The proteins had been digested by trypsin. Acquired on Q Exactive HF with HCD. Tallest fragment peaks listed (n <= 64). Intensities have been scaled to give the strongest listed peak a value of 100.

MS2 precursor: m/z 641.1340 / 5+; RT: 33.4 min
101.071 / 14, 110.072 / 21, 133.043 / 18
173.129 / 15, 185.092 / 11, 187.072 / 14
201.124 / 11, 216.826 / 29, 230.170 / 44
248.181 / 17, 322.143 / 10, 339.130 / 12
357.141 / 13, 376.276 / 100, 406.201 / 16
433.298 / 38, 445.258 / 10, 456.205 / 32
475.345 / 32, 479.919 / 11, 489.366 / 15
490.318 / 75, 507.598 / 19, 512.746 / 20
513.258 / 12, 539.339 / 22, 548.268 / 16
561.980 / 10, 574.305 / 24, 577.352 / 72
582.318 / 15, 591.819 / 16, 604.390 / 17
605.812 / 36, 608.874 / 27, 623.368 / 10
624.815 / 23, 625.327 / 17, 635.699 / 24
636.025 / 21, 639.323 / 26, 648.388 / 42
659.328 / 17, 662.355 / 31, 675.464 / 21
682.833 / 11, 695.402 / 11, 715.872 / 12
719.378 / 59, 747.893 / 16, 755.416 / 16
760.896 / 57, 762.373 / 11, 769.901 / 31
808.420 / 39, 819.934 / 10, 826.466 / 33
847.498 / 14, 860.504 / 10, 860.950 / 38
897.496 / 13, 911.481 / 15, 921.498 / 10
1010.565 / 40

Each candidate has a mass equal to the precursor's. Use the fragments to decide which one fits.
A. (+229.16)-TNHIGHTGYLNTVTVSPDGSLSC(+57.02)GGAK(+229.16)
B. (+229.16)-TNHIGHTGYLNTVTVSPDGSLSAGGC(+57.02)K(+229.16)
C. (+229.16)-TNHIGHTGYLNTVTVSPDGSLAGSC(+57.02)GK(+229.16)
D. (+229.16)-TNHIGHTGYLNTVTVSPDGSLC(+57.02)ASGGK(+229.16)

D

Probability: 0.99
Matched peaks: {"imm(H)": 110.072, "imm(C(cam))": 133.043, "internal-TV-CO": 173.129, "internal-SP": 185.092, "internal-TV": 201.124, "intact tag": 230.170, "internal-SPDG": 357.141, "y1": 376.276, "y2": 433.298, "b2": 445.258, "b11 3+": 479.919, "y3": 490.318, "y4": 577.352, "b3": 582.318, "b9 2+": 605.812, "y11 2+": 639.323, "y5": 648.388, "b10 2+": 662.355, "y12 2+": 682.833, "b4": 695.402, "b11 2+": 719.378, "b12-H2O 2+": 760.896, "b12 2+": 769.901, "y6": 808.420, "b14-H2O 2+": 860.950, "y7": 921.498}